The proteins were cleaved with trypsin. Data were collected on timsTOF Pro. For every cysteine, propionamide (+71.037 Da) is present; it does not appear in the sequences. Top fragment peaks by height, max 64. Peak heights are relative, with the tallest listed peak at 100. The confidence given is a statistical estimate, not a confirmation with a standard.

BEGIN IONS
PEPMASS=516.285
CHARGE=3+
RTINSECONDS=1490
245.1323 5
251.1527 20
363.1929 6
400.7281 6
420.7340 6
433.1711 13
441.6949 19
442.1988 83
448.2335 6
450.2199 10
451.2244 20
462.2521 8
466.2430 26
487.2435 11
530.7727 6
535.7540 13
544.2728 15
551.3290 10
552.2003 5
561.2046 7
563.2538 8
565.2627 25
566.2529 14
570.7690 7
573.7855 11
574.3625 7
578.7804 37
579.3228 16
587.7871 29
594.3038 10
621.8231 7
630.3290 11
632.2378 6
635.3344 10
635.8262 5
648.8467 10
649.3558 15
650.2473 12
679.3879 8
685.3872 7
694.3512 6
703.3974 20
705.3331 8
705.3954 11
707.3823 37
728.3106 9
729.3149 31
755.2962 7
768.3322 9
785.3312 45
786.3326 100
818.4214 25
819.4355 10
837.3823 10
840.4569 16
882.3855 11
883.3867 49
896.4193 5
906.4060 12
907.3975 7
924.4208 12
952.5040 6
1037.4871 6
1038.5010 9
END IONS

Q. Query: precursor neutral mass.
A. 1545.833 Da; that is (m/z − 1.00728) times 3.

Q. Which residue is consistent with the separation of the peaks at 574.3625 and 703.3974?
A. Gap of 129.0349 observed, consistent with residue mass 129.0426 for glutamate (E).

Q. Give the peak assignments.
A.
- y5, 574.3625
- y6 +E, 703.3974
- y7 +H, 840.4569
- y7++, 420.7340
- y11++, 648.8467
- y12++ +I, 705.3954
- b2 +HI, 251.1527
- b4 +SQ, 466.2430
- b5 +L, 579.3228
- b6 +Q, 707.3823
- b8++ +HE, 487.2435
- b9++ +N, 544.2728
- b10++ +S, 587.7871
- y6-H2O, 685.3872
- b4-H2O, 448.2335
- b9-NH3++, 535.7540
- b10-H2O++, 578.7804
- a5, 551.3290
- a6, 679.3879

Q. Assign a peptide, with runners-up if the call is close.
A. HISQLQHENSILK
How sure: 0.99

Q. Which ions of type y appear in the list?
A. y5, y6, y7, y11 and y12.